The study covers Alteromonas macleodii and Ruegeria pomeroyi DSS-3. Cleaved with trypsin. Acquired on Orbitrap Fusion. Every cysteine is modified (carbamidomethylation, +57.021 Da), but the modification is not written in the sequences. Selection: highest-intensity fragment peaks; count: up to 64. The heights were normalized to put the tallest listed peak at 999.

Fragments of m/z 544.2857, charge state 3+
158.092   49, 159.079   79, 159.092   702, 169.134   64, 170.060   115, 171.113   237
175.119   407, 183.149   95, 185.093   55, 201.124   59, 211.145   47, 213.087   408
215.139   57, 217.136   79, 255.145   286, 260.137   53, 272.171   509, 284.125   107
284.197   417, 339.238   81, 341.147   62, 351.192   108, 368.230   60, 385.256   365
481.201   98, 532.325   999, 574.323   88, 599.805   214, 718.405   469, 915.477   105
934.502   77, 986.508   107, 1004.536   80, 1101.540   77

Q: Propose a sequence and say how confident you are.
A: IGLMPDAGGTWFLPR
Confidence: 0.99

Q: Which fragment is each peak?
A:
- y4, 532.325
- imm(W), 159.092
- y2, 272.171
- y5, 718.405
- b3, 284.197
- int(PD), 213.087
- y1, 175.119
- y3, 385.256
- y2-NH3, 255.145
- b2, 171.113
- y11-H2O^2, 599.805
- y5-NH3^2, 351.192
- int(PDA), 284.125
- y8-H2O, 915.477
- int(LP-CO), 183.149
- y9, 1004.536
- y10-H2O, 1101.540
- int(PDAG), 341.147
- y3-NH3, 368.230
- int(PD-CO), 185.093
- y1-NH3, 158.092
- int(LP), 211.145

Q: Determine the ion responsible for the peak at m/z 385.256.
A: The ion at m/z 385.256 is y3, corresponding to the last 3 residues (LPR), charge 1+.

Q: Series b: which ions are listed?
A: b2 and b3.

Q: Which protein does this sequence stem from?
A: Enoyl-CoA hydratase/isomerase family protein (SPO1882, Q5LS86, Ruegeria pomeroyi), residues 135 to 149.

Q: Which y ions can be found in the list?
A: y1, y2, y3, y4, y5 and y9.